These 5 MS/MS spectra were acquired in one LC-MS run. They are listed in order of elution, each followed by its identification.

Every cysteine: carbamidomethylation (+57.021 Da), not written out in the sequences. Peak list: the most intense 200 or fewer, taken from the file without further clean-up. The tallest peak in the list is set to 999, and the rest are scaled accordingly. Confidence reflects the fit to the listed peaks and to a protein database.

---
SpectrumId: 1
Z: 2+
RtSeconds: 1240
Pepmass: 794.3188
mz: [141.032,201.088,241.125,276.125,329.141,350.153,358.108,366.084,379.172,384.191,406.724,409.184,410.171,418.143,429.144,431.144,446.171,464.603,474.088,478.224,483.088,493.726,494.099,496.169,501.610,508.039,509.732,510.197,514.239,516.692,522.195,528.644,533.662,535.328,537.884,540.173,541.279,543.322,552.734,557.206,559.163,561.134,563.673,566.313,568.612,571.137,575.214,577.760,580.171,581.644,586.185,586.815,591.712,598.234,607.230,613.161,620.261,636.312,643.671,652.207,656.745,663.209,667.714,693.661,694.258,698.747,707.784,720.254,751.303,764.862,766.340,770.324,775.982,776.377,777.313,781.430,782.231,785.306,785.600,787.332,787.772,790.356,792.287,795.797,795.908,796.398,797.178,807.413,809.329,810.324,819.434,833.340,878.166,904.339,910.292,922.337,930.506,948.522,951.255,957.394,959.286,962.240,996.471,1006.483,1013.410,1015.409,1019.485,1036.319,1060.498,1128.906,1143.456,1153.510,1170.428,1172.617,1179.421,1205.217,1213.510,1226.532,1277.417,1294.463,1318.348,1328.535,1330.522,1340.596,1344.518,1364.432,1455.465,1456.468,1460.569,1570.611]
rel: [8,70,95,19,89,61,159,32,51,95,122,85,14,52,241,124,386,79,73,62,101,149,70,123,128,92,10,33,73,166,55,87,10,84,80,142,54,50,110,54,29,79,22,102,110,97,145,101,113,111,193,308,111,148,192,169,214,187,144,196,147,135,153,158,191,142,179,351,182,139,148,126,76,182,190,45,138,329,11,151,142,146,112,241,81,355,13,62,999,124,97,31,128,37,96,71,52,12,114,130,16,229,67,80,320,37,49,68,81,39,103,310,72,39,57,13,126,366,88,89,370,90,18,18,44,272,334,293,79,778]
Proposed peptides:
1) QMDAEGFGNCSDTR: 90%
Modified residues: only the fixed ones
Calculated monoisotopic mass: 1586.6090 Da
Bond coverage: 6 of 13
Measured neutral mass: 1586.623 Da
Stretches of unproven order: Q1-M2, G6-F7, G8-C10, S11-R14
Matched peaks: y4 (478.224); y7 +GNC (809.329); y9 +GF (1013.410); y11 +AE (1213.510); y12 +D (1328.535); b4 (446.171); b5 +E (575.214); y7-NH3 (792.287); y11-H2O++ (598.234); b3-NH3 (358.108); b4-NH3 (429.144); b5-H2O (557.206); b11-H2O (1179.421); b12-H2O (1294.463); prec-H2O++ (785.306)

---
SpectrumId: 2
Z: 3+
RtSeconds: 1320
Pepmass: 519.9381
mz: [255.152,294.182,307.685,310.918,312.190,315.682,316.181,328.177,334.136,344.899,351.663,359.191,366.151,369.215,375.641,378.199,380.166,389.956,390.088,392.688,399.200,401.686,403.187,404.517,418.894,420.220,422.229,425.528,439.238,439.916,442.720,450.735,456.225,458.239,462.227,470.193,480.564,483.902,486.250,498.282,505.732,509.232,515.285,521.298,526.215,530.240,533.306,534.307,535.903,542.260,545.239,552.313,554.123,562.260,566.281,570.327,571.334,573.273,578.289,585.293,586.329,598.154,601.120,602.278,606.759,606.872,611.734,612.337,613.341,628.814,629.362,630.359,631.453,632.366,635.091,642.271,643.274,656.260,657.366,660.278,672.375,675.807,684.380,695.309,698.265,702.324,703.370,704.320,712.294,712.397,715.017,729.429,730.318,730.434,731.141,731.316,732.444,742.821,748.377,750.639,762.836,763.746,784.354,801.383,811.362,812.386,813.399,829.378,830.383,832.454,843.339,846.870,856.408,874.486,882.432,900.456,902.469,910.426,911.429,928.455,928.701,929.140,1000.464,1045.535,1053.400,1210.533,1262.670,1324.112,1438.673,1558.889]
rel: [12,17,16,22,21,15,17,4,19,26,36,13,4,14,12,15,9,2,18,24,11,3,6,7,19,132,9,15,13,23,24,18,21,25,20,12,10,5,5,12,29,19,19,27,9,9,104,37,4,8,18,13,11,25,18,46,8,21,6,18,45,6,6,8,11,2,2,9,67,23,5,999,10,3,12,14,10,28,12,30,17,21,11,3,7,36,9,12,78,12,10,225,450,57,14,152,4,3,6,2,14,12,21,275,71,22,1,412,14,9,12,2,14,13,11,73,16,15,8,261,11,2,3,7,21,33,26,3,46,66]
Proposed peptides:
1) EDSRGNAVVPLTGSR: 99%
Modified residues: none
Calculated monoisotopic mass: 1556.7907 Da
Bond coverage: 7 of 14
Measured neutral mass: 1556.792 Da
Stretches of unproven order: E1-D2, S3-G5, N6-A7, T12-R15
Matched peaks: y4 (420.220); y5 +L (533.306); y6 +P (630.359); y6++ (315.682); y7 +V (729.429); y13++ (657.366); b5 (545.239); b7 +NA (730.318); b8 +V (829.378); b9 +V (928.455); y4-NH3 (403.187); y5-H2O (515.285); y6-H2O (612.337); y6-NH3 (613.341); y7-NH3 (712.397); y10-H2O++ (498.282); b4-H2O (470.193); b7-H2O (712.294); b8-H2O (811.362); b9-H2O (910.426); b9-NH3++ (456.225); a7 (702.324); a8 (801.383); a9 (900.456); int PLT-H2O (294.182); int PLT (312.190); int LTGS (359.191); int PLTG (369.215); y5 isotope (534.307); y7 isotope (730.434); b7 isotope (731.316); b8 isotope (830.383); b9-H2O isotope (911.429)

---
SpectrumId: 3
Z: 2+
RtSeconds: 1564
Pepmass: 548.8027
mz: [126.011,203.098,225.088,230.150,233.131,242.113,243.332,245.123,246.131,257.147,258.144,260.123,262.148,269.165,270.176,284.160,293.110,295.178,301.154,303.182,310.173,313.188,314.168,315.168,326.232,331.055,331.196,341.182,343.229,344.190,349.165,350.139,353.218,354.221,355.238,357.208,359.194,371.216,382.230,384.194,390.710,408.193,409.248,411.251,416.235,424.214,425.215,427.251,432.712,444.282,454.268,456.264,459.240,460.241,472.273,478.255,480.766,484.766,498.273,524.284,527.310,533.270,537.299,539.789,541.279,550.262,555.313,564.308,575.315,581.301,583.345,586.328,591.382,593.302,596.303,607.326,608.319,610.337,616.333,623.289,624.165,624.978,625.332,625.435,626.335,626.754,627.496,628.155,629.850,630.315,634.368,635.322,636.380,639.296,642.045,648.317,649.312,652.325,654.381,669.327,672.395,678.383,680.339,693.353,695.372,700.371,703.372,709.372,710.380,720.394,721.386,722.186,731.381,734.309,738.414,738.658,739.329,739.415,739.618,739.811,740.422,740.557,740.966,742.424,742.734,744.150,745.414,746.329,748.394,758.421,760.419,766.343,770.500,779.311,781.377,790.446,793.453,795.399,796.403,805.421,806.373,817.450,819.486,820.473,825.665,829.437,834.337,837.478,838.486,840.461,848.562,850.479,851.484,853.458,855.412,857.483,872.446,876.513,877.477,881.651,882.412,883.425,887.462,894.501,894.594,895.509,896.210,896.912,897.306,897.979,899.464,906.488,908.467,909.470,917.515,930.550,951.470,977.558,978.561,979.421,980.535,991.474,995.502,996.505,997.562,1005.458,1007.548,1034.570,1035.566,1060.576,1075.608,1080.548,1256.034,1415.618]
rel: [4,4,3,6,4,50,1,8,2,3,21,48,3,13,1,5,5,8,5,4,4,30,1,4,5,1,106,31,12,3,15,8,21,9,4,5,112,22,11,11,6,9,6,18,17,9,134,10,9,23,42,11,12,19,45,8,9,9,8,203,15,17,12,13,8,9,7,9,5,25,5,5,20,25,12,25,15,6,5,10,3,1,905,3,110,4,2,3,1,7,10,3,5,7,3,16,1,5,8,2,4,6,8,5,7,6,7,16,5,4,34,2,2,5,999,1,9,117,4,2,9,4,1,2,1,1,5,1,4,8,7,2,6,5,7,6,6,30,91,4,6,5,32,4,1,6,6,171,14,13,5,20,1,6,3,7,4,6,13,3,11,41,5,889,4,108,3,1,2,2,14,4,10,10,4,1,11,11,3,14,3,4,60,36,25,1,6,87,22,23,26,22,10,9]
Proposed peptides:
1) TTGVITVYSR: 99%
Modified residues: none
Calculated monoisotopic mass: 1095.5924 Da
Bond coverage: 8 of 9
Measured neutral mass: 1095.591 Da
Stretches of unproven order: S9-R10
Matched peaks: y2 +SR (262.148); y3 +Y (425.215); y4 +V (524.284); y5 +T (625.332); y6 +I (738.414); y7 +V (837.478); y8 +G (894.501); y9++ +T (498.273); b3 +TTG (260.123); b4 +V (359.194); b5 +I (472.273); b7 +TV (672.395); y2-NH3 (245.123); y3-NH3 (408.193); y5-H2O (607.326); y6-H2O (720.394); y6-NH3 (721.386); y7-H2O (819.486); y8-NH3 (877.477); y9-H2O (977.558); b3-H2O (242.113); b4-H2O (341.182); b5-H2O (454.268); b6-H2O (555.313); b7-H2O (654.381); b8-H2O (817.450); a4 (331.196); a5 (444.282); prec-H2O++ (539.789); int TGV (258.144); y5 isotope (626.335); y6 isotope (739.415); y6 2nd isotope (740.422); y7 isotope (838.486); y8 isotope (895.509); y9-H2O isotope (978.561)

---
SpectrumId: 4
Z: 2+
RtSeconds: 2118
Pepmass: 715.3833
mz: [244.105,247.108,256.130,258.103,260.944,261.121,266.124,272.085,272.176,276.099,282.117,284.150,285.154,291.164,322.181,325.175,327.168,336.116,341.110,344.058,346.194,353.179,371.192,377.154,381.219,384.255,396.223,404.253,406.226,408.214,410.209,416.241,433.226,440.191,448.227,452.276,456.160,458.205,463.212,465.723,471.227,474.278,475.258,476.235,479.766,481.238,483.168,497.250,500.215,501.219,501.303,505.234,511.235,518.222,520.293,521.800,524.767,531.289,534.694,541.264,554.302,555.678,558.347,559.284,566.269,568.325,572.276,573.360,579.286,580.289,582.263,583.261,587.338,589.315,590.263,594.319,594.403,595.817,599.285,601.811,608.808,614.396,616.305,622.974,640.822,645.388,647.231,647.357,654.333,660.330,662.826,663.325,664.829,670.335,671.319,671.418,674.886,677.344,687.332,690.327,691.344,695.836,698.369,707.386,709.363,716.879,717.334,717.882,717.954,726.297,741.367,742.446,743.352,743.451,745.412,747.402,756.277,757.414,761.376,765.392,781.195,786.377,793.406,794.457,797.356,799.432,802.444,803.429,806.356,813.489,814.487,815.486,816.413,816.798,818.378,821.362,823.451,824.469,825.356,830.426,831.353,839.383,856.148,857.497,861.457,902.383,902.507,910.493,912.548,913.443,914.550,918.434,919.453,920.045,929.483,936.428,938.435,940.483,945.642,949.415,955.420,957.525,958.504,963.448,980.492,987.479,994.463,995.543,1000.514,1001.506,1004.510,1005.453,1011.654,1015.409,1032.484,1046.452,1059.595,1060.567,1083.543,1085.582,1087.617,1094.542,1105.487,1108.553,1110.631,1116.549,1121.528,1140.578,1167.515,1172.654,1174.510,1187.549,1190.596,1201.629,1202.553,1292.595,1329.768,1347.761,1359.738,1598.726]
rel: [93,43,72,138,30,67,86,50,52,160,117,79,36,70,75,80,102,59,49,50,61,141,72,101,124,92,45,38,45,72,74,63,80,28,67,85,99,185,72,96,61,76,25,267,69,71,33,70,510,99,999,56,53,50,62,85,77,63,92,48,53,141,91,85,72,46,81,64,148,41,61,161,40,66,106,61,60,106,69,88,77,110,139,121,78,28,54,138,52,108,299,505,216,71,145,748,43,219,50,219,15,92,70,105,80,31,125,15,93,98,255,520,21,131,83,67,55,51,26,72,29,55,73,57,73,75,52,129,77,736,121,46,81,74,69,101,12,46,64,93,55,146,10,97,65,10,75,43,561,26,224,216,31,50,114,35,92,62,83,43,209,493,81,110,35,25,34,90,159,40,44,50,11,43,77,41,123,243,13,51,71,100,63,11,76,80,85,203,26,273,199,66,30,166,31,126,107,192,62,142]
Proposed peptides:
1) EQIM(+15.99)VAAGIPISGK: 90%
Modified residues: oxidation on M4
Calculated monoisotopic mass: 1428.7647 Da
Bond coverage: 10 of 13
Measured neutral mass: 1428.752 Da
Stretches of unproven order: E1-Q2, S12-K14
Matched peaks: y3 +SGK (291.164); y4 +I (404.253); y5 +P (501.303); y6 +I (614.396); y7 +G (671.418); y8 +A (742.446); y9 +A (813.489); y10 +V (912.548); y11 +M(+15.99) (1059.595); y12 +I (1172.654); b3 +EQI (371.192); b4 +M(+15.99) (518.222); b9 (929.483); b3-H2O (353.179); b4-H2O (500.215); b5-H2O (599.285); b6-H2O (670.335); b6-NH3 (671.319); b7-H2O (741.367); b4-H2O isotope (501.219); y8 isotope (743.451); y9 isotope (814.487); y9 2nd isotope (815.486)

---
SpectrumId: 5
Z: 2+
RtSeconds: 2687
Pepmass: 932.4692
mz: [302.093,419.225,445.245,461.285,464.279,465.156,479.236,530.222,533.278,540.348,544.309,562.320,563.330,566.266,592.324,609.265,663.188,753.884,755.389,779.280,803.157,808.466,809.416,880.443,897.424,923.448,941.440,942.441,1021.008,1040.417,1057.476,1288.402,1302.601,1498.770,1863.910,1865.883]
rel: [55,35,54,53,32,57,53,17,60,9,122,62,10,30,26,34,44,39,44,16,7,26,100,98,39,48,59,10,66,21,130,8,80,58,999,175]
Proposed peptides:
1) TFLTVFVDGEYKGEMK: 90%
Modified residues: none
Calculated monoisotopic mass: 1862.9124 Da
Bond coverage: 5 of 15
Measured neutral mass: 1862.924 Da
Stretches of unproven order: T1-V5, F6-V7, G9-E10, K12-K16
Matched peaks: y5 (592.324); y6 +Y (755.389); y8 +GE (941.440); y11 +FVD (1302.601); b5 (562.320); b7 +FV (808.466); b4-H2O (445.245); b5-H2O (544.309); prec-H2O++ (923.448); y8 isotope (942.441)

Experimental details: The origin of the sample is Flavobacterium johnsoniae. Digest: trypsin. Acquisition instrument: timsTOF Pro.